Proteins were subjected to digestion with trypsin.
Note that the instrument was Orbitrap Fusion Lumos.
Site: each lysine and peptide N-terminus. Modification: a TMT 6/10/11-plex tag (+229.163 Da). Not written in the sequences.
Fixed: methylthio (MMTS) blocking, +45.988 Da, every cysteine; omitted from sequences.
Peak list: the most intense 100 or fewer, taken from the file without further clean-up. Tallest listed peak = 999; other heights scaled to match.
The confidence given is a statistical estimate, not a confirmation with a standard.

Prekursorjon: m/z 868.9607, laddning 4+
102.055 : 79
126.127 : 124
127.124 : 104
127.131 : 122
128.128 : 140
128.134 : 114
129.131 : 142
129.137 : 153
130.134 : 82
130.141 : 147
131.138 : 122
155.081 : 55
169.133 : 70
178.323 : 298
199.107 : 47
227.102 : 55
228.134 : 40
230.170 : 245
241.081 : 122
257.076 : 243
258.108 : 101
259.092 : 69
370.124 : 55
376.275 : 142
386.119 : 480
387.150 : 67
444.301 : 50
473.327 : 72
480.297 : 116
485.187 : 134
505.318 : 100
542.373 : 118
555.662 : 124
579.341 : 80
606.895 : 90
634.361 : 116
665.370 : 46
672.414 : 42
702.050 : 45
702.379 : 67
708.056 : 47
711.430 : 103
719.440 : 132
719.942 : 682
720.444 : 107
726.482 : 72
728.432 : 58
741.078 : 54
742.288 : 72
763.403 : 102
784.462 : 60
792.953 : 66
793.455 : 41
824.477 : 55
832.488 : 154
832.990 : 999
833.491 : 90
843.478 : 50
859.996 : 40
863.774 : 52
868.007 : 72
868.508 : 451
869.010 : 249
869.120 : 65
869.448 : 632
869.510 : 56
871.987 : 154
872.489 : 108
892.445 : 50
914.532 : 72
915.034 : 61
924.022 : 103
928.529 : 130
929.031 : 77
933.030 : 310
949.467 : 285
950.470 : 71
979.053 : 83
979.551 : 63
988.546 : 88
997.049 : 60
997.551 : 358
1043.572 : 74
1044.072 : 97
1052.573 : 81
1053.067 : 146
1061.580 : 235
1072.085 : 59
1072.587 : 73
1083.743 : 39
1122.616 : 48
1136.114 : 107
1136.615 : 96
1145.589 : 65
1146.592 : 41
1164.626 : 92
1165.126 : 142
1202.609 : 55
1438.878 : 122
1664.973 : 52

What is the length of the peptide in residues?
A total of 26 residues.

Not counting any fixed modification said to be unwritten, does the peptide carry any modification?
No, none to report.

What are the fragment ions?
102.055 → imm. E
126.127 → reporter ion
127.124 → reporter ion
127.131 → reporter ion
128.128 → reporter ion
128.134 → reporter ion
129.131 → reporter ion
129.137 → reporter ion
130.134 → reporter ion
130.141 → reporter ion
131.138 → reporter ion
230.170 → intact tag
376.275 → y1
444.301 → b2
505.318 → y2
634.361 → y3
672.414 → b4
728.432 → b9²⁺
763.403 → y4
792.953 → b10²⁺
793.455 → b10²⁺ M+1
843.478 → b11²⁺
871.987 → b12²⁺
872.489 → b12²⁺ M+1
892.445 → y5
928.529 → b13²⁺
929.031 → b13²⁺ M+1
949.467 → y6
950.470 → y6 M+1
979.053 → b14²⁺
979.551 → b14²⁺ M+1
1043.572 → b15²⁺
1044.072 → b15²⁺ M+1
1072.085 → b16²⁺
1072.587 → b16²⁺ M+1
1136.114 → b17²⁺
1136.615 → b17²⁺ M+1
1145.589 → y8
1146.592 → y8 M+1
1164.626 → b18²⁺
1165.126 → b18²⁺ M+1
1202.609 → y9

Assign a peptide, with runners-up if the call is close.
LTVENSPKQETGITEGQGPVGEEEEK (99%)

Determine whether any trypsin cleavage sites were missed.
Total missed: 1 (after K8).

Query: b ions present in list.
b2, b4, b9, b10, b11, b12, b13, b14, b15, b16, b17 and b18.

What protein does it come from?
Density-regulated protein (Denr, Q9CQJ6), residues 68 to 93.

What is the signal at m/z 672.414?
Ion b4 is the peak at m/z 672.414: the first 4 residues (LTVE), charge 1+.